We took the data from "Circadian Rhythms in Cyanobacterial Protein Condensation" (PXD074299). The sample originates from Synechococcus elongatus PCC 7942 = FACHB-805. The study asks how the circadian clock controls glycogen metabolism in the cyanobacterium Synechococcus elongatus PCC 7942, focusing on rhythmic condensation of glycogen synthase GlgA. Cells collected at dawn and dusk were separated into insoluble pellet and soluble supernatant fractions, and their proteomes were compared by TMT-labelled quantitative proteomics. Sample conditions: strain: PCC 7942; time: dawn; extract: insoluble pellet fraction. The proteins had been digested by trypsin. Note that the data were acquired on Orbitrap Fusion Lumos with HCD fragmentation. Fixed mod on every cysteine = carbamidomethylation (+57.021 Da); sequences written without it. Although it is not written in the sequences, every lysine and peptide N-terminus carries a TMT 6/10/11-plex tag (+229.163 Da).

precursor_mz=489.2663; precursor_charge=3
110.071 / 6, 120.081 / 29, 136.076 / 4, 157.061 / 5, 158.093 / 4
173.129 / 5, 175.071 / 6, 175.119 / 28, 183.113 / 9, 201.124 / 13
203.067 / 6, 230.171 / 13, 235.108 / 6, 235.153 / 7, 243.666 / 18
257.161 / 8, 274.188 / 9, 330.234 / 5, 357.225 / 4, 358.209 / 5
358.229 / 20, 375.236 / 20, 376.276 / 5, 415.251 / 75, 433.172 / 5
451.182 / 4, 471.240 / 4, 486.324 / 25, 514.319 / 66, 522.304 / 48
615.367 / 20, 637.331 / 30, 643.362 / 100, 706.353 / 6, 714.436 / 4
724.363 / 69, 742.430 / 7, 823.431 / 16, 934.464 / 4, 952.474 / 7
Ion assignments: y1 +R 175.119 | y2 +V 274.188 | y3 +T 375.236 | y4 +F 522.304 | y5 +D 637.331 | y6 +S 724.363 | y7 +V 823.431 | y8 +E 952.474 | b1 +Q 358.229 | b2 +G 415.251 | b3 +V 514.319 | b4 +E 643.362 | b5 +V 742.430 | y1-NH3 158.093 | y2-NH3 257.161 | y3-H2O 357.225 | y3-NH3 358.209 | y6-H2O 706.353 | y8-H2O 934.464 | a1 330.234 | a3 486.324 | a4 615.367 | a5 714.436 | int TV-CO 173.129 | int SD-CO 175.071 | int TV-H2O 183.113 | int TV 201.124 | int SD 203.067 | int SDFT 451.182 | imm(F) 120.081 | cleaved tag 230.171
Putative peptide: QGVEVSDFTVR - very high, 99%
Elemental formula: C61[13C]4H105N16[15N]O21 | Error: -0.3 ppm | Share of listed intensity explained: 92% | Cleavages seen: 10 of 10 | Observed mass: 1464.777 Da